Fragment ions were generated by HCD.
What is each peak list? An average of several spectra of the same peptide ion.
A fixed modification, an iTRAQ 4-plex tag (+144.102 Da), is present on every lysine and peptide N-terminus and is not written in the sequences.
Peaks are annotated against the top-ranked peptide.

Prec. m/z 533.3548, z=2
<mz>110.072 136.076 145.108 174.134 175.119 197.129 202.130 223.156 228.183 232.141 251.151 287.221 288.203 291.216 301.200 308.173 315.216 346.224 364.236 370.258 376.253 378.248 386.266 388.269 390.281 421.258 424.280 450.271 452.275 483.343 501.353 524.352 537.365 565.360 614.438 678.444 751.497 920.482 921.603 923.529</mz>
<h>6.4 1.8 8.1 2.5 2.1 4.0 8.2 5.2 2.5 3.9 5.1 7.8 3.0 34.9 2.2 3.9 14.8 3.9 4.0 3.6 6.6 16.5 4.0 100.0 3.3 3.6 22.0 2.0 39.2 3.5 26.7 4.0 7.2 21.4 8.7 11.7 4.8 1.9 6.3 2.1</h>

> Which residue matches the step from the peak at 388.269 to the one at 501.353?
The spacing of 113.084 matches leucine or isoleucine (L/I), whose residue mass is 113.084.

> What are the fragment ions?
y1 +K (291.22); y2 +P (388.27); y3 +L (501.35); y4 +I (614.44); y5 +H (751.50); y5++ (376.25); b1 +G (202.13); b2 +L (315.22); b3 +H (452.28); b4 +I (565.36); b5 +L (678.44); y2-H2O (370.26); y3-H2O (483.34); a1 (174.13); a2 (287.22); a3 (424.28); a4 (537.37); precursor-H2O++ (524.35); int(LH-CO) (223.16); int(LH) (251.15); int(LHI) (364.24); H immonium (110.07); cleaved tag (145.11)

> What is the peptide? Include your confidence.
GLHILPK
Match confidence: 99%

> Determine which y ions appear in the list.
y1, y2, y3, y4 and y5.

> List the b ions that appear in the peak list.
b1, b2, b3, b4 and b5.

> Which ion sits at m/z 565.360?
mz=565.360; ion=b4; description=the first 4 residues (GLHI), charge 1+